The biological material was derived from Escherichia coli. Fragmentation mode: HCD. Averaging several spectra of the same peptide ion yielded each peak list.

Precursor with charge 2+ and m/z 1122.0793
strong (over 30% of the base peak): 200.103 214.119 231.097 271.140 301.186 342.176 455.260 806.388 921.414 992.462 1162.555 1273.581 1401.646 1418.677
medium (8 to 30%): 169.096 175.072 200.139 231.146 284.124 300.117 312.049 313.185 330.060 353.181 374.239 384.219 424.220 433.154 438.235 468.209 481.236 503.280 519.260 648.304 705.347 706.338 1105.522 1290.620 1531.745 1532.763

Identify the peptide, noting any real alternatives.
* LEKAAAQLQQGLADTSDENLK | 99%

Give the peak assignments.
- internal AQ, 200.103
- internal KA, 200.139
- internal AAA, 214.119
- internal AAQ, 271.140
- internal AQL, 313.185
- internal AAAQ, 342.176
- y3, 374.239
- internal AAQL, 384.219
- internal TSDE, 433.154
- y4, 503.280
- y6, 705.347
- y7, 806.388
- y8, 921.414
- y9, 992.462
- y10, 1105.522
- y11, 1162.555
- y12-NH3, 1273.581
- y12, 1290.620
- y13-NH3, 1401.646
- y13, 1418.677
- y14, 1531.745
- y14+i, 1532.763

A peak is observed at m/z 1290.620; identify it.
m/z 1290.620 is identified as y12, representing the last 12 residues (QGLADTSDENLK), charge 1+.

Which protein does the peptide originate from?
Ancillary SecYEG translocon subunit (yfgM, P76576), residues 104 to 124.

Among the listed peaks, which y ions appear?
y3, y4, y6, y7, y8, y9, y10, y11, y12, y13 and y14.